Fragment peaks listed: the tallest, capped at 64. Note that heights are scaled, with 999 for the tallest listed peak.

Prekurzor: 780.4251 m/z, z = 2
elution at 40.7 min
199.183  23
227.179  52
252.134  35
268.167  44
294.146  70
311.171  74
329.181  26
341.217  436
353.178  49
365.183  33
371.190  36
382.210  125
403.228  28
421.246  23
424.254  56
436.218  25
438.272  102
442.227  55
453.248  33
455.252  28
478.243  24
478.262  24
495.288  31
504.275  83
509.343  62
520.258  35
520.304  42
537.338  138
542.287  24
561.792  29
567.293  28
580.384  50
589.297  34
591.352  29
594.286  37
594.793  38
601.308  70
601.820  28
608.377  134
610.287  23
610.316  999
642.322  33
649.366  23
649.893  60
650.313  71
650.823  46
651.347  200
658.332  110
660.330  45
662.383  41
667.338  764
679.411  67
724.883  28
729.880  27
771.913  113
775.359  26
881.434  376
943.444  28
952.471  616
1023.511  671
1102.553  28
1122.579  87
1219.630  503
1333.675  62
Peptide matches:
1. ILNPVAATEFTLDR - 99%
Precursor error: +0.1 ppm; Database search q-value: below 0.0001
Annotation: 610.32 y11 2+; 667.34 y12 2+; 1023.51 y9; 952.47 y8; 1219.63 y11; 341.22 b3; 881.43 y7; 651.35 y5; 537.34 b5; 608.38 b6; 382.21 int. NPVA; 771.91 precursor-NH3 2+; 658.33 y12-H2O 2+; 438.27 b4; 1122.58 y10; 504.28 y4; 311.17 int. NPV; 601.31 y11-H2O 2+; 679.41 b7; 1333.68 y12; 509.34 a5; 424.25 int. LNPV; 227.18 b2; 580.38 a6; 268.17 int. PVA; 520.30 b5-NH3; 662.38 b7-NH3; 561.79 y10 2+; 591.35 b6-NH3; 403.23 y3; 199.18 a2; 421.25 b4-NH3

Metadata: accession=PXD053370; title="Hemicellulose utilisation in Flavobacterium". Species sampled: Flavobacterium sp. F52. For digestion, trypsin was used. Acquisition was done on Orbitrap Fusion.